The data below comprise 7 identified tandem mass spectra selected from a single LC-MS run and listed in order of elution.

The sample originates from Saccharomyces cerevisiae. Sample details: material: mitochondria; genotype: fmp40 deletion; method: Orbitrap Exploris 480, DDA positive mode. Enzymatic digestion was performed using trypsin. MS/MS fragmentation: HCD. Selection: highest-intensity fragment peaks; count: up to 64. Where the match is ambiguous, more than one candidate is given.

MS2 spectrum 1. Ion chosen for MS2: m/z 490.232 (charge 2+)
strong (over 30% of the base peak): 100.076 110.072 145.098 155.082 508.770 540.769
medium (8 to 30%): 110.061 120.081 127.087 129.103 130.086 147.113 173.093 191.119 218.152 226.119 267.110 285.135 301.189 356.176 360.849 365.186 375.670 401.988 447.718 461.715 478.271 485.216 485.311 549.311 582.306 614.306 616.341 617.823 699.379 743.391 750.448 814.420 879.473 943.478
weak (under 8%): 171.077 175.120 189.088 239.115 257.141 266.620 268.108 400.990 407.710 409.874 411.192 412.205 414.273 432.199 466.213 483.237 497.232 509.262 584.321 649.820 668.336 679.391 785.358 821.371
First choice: TDM(+15.99)DNIVR, good, 90%
Modified residues: oxidation on M3
Monoisotopic mass: 978.4440 Da
Bond coverage: 2 of 7
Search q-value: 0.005
Explained peaks:
| m/z | ion |
|---|---|
| 175.120 | y1 |
| 616.341 | y5 |
| 699.379 | y6-CH4SO |
| 189.088 | a2 |
Further peaks fit a co-eluting peptide: ATAFHEAGHAIM(+15.99)AK, 3+, precursor 490.91. Ions: y1 147.113, b2 173.093, y2 218.152, y3 365.186, y4 478.271, y7 743.391, b8 785.358, y8 814.420

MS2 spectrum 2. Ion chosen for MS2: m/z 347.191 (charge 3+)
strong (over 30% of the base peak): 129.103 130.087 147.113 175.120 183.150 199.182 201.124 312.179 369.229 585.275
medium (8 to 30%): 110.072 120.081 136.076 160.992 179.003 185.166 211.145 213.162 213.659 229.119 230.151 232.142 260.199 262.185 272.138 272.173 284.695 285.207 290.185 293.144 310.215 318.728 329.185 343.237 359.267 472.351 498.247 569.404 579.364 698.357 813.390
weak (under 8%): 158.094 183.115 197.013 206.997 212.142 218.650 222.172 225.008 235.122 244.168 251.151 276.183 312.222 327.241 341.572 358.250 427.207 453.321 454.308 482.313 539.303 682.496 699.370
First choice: IIDLSADHR, firm, 99%
Modified residues: none
Monoisotopic mass: 1038.5458 Da
Bond coverage: 7 of 8
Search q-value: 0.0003
Explained peaks:
| m/z | ion |
|---|---|
| 175.120 | y1 |
| 312.179 | y2 |
| 427.207 | y3 |
| 498.247 | y4 |
| 585.275 | y5 |
| 293.144 | y5++ |
| 698.357 | y6 |
| 813.390 | y7 |
| 158.094 | y1-NH3 |
| 199.182 | a2 |
| 110.072 | immonium H |

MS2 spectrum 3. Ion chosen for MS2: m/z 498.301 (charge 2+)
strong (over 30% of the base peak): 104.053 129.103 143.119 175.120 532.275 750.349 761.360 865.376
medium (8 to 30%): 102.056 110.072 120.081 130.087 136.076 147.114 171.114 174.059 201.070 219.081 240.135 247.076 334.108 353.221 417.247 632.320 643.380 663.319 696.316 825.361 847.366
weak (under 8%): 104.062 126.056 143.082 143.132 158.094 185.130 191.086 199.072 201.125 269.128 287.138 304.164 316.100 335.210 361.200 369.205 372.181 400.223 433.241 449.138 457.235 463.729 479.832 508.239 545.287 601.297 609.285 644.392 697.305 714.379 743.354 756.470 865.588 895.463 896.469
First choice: (-17.03)-QKLPLSAQK, good, 90%
Modified residues: cyclisation to pyroglutamate on the N-terminus
Monoisotopic mass: 994.5811 Da
Bond coverage: 4 of 8
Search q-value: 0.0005
Explained peaks:
| m/z | ion |
|---|---|
| 147.114 | y1 |
| 433.241 | y4 |
| 643.380 | y6 |
| 756.470 | y7 |
| 240.135 | b2 |
| 353.221 | b3 |
| 129.103 | y1-H2O |
| 130.087 | y1-NH3 |
| 335.210 | b3-H2O |
Further peaks fit a co-eluting peptide: MDSMDLER, 2+, precursor 498.71. Ions: y1 175.120, b2 247.076, y2 304.164, b3 334.108, y3 417.247, y4 532.275, y5 663.319, y6 750.349, y7 865.376

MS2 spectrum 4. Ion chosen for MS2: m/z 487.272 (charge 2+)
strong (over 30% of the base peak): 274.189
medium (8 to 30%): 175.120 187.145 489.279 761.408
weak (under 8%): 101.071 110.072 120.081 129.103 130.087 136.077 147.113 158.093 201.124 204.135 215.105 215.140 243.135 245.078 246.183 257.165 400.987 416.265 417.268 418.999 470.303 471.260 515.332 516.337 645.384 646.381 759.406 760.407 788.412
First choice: TLDEVALGR, good, 90%
Modified residues: none
Monoisotopic mass: 972.5240 Da
Bond coverage: 4 of 8
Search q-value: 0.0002
Explained peaks:
| m/z | ion |
|---|---|
| 175.120 | y1 |
| 416.265 | y4 |
| 515.332 | y5 |
| 759.406 | y7 |
| 215.140 | b2 |
| 158.093 | y1-NH3 |
| 187.145 | a2 |

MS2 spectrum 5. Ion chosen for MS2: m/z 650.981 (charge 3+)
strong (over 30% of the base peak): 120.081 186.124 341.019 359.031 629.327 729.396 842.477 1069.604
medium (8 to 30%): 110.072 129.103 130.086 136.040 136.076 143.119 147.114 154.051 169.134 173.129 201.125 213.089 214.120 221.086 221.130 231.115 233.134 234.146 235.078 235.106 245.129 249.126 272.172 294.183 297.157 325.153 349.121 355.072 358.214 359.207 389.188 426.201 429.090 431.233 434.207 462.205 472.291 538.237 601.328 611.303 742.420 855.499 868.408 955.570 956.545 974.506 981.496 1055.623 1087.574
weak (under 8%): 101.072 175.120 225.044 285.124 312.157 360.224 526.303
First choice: M(+15.99)LQYAEAFIKEDFDSK, good, 90%
Modified residues: oxidation on M1
Monoisotopic mass: 1949.9081 Da
Bond coverage: 5 of 15
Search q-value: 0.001
Explained peaks:
| m/z | ion |
|---|---|
| 147.114 | y1 |
| 234.146 | y2 |
| 868.408 | y7 |
| 981.496 | y8 |
| 389.188 | b3 |
| 129.103 | y1-H2O |
| 130.086 | y1-NH3 |
| 233.134 | a2 |
| 101.072 | immonium Q |
| 120.081 | immonium F |
| 136.076 | immonium Y |

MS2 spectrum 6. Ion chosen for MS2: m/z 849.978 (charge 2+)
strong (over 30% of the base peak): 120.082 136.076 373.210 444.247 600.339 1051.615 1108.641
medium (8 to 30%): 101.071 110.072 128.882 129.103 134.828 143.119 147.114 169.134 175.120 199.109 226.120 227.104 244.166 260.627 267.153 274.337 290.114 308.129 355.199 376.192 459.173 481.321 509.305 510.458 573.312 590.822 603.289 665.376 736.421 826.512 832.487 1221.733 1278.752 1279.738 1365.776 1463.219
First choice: GLYSGLGPQLIGVAPEK, firm, 99%
Modified residues: none
Monoisotopic mass: 1697.9352 Da
Bond coverage: 10 of 16
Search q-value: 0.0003
Explained peaks:
| m/z | ion |
|---|---|
| 147.114 | y1 |
| 373.210 | y3 |
| 444.247 | y4 |
| 600.339 | y6 |
| 826.512 | y8 |
| 1051.615 | y10 |
| 1108.641 | y11 |
| 1221.733 | y12 |
| 1278.752 | y13 |
| 1365.776 | y14 |
| 129.103 | y1-H2O |
| 355.199 | y3-H2O |
| 573.312 | b6-H2O |
| 143.119 | a2 |
| 199.109 | internal PE-CO |
| 226.120 | internal PQ |
| 227.104 | internal PE |
| 290.114 | internal YSG-H2O |
| 308.129 | internal YSG |
| 101.071 | immonium Q |
| 136.076 | immonium Y |

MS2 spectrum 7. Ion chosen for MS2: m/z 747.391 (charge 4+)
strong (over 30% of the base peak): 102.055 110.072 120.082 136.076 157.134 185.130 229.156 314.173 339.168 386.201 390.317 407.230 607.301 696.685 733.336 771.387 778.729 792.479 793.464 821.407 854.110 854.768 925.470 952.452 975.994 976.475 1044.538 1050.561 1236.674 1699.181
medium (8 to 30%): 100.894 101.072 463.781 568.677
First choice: LAEIVEMIHTASLLHDDVIDHSDTRR, good, 90%
Modified residues: none
Monoisotopic mass: 2985.4978 Da
Bond coverage: 7 of 25
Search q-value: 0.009
Explained peaks:
| m/z | ion |
|---|---|
| 771.387 | y6 |
| 386.201 | y6++ |
| 607.301 | y10++ |
| 925.470 | y16++ |
| 975.994 | y17++ |
| 696.685 | y18+++ |
| 185.130 | b2 |
| 314.173 | b3 |
| 157.134 | a2 |
| 102.055 | immonium E |
| 110.072 | immonium H |